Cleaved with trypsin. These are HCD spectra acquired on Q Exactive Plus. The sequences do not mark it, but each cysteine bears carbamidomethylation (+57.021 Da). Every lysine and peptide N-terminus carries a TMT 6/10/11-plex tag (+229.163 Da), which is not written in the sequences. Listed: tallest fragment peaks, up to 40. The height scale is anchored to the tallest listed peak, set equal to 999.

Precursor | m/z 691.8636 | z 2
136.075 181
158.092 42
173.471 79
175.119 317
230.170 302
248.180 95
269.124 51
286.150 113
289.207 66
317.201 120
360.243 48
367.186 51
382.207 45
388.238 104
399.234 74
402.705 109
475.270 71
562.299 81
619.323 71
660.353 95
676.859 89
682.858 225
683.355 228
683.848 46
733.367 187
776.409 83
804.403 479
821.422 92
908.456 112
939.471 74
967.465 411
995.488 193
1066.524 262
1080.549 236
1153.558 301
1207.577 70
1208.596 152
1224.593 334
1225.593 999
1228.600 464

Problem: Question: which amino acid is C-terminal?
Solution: R (arginine).

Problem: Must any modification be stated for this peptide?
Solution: No, nothing to report.

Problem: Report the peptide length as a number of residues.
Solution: 11 residues in total.

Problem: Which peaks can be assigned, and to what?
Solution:
| m/z | ion |
|---|---|
| 804.403 | b7 |
| 967.465 | b8 |
| 175.119 | y1 |
| 230.170 | cleaved tag |
| 1066.524 | y10 |
| 1080.549 | b9 |
| 683.355 | precursor-NH3^2 |
| 682.858 | precursor-H2O^2 |
| 995.488 | y9 |
| 733.367 | b6 |
| 136.075 | Imm-Y |
| 1208.596 | b10 |
| 317.201 | b1 |
| 286.150 | y2-NH3 |
| 908.456 | y8 |
| 402.705 | y7-NH3^2 |
| 388.238 | b2 |
| 821.422 | y7 |
| 776.409 | a7 |
| 562.299 | b4 |
| 939.471 | a8 |
| 399.234 | y3-NH3 |
| 475.270 | b3 |
| 619.323 | b5 |
| 289.207 | a1 |
| 360.243 | a2 |
| 158.092 | y1-NH3 |

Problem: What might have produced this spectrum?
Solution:
1) SASSGNAYLQR (near certain, 99%)

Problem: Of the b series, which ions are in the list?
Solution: b1, b2, b3, b4, b5, b6, b7, b8, b9 and b10.